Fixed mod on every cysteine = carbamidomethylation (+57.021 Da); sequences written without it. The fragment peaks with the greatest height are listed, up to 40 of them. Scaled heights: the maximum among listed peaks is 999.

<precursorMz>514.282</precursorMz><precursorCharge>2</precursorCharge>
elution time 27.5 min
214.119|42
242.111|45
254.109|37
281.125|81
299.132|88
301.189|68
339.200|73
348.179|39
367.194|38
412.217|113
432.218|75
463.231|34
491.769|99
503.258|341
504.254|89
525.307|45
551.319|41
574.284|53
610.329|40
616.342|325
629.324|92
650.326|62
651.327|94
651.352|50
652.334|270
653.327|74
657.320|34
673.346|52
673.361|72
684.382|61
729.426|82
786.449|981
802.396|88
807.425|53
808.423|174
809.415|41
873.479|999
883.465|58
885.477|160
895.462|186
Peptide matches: no confident match
Measured neutral mass: 1026.549 Da

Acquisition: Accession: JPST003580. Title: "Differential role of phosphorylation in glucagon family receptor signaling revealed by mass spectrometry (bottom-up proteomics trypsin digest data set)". The sample was sourced from Homo sapiens. Recorded for this sample: strain: FreeStyle 293-F; material: cells; treatment: glucagon (1-29); dose: 1 µM; time: 10 min. For digestion, trypsin was used.